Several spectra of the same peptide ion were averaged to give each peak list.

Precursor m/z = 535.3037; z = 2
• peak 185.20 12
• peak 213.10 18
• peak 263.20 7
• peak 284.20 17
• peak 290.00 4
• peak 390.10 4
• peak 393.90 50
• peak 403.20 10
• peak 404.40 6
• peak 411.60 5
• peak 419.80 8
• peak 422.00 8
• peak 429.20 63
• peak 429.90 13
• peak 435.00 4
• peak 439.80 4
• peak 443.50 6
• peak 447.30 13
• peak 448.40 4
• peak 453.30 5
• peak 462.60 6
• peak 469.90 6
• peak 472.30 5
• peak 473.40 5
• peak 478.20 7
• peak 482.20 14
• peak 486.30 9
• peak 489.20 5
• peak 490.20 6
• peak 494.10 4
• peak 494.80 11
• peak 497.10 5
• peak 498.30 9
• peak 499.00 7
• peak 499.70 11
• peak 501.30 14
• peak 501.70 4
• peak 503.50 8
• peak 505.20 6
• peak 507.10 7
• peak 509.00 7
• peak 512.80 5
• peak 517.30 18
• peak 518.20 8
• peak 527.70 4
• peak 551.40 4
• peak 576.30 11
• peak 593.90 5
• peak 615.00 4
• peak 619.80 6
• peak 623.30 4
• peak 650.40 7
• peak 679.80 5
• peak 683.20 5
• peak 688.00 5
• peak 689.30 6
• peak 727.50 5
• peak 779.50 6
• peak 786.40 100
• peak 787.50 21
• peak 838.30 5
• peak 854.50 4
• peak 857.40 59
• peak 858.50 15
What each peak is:
390.10: y3+
447.30: y4+
576.30: y5+
689.30: y6+
786.40: y7+
393.90: y7++
857.40: y8+
429.20: y8++
213.10: b2+
284.20: b3+
623.30: b6+
185.20: a2+
448.40: y4+ isotope
787.50: y7+ isotope
858.50: y8+ isotope
Peptide: VIAPIEGTNR (near certain)
Taxon: Schizosaccharomyces pombe

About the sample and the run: Organism(s): Schizosaccharomyces pombe. The peptide ions were fragmented by CID. Fragment m/z values are accurate only to about 0.5.